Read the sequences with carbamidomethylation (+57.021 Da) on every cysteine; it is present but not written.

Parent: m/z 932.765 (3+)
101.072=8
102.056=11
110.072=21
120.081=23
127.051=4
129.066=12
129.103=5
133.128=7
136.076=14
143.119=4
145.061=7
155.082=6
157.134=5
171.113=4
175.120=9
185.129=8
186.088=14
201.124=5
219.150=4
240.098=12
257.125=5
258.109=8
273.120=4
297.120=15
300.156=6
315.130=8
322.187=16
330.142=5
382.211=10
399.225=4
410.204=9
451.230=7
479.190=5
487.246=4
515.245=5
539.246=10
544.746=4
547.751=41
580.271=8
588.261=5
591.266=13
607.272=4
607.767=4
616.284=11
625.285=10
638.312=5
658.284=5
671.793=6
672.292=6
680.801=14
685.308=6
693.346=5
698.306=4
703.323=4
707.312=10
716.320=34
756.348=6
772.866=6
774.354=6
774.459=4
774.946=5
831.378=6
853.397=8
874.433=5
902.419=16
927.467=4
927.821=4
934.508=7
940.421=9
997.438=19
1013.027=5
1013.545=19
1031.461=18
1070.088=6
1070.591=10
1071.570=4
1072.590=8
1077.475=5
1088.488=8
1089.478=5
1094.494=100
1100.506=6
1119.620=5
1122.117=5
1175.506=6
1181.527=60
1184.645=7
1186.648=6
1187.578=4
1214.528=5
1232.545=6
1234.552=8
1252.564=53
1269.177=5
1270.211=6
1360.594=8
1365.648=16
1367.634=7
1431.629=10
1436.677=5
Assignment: FVMHTSAGAEGSGQALASPGSCLEEFR, 0.99
Molecular formula: C118H182N34O41S2 | Calculated mass: 2795.2643 Da | Intensity explained: 74% | Backbone bonds with an ion: 22 of 26 | Protein match: Collagen alpha-1(IV) chain (COL4A1, P02462) | Protein positions: 1583-1609 | Observed mass: 2795.273 Da | Residues the ladder does not order: F1-H4, C22-L23
Annotation: {"y1": 175.120, "y2": 322.187, "y3": 451.230, "y4": 580.271, "y6": 853.397, "y7": 940.421, "y8": 997.438, "y9": 1094.494, "y9^2": 547.751, "y10": 1181.527, "y10^2": 591.266, "y11": 1252.564, "y12": 1365.648, "y13": 1436.677, "b4": 515.245, "b5": 616.284, "b6": 703.323, "b7": 774.354, "b8": 831.378, "b9": 902.419, "b10": 1031.461, "b11": 1088.488, "b11^2": 544.746, "b12": 1175.506, "b12^2": 588.261, "b13": 1232.545, "b14": 1360.594, "b14^2": 680.801, "b15": 1431.629, "b15^2": 716.320, "b16^2": 772.866, "y9-NH3": 1077.475, "y11-H2O": 1234.552, "b6-H2O": 685.308, "b7-H2O": 756.348, "b13-H2O": 1214.528, "b13-H2O^2": 607.767, "b14-H2O^2": 671.793, "b14-NH3^2": 672.292, "b15-H2O^2": 707.312, "b23-NH3^2": 1100.506, "a2": 219.150, "a4": 487.246, "GS-H2O internal": 127.051, "AG internal": 129.066, "GS internal": 145.061, "PG internal": 155.082, "AL-CO internal": 157.134, "AL internal": 185.129, "GQ internal": 186.088, "GAE-H2O internal": 240.098, "GQA internal": 257.125, "GAE internal": 258.109, "SGQ internal": 273.120, "GAEG internal": 315.130, "GSGQ internal": 330.142, "imm Q": 101.072, "imm E": 102.056, "imm H": 110.072, "imm F": 120.081}

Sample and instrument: Species of origin: Homo sapiens. Recorded for this sample: material: cultured cells; method: SILAC triplex (light, medium, heavy), Q Exactive HCD DDA; mixed cell types: embryonic stem cells, embryonic stem cell-derived MSC, bone marrow-derived MSC; extract: chromatin-bound protein fraction; fraction: 3. MS2 fragmentation method: HCD.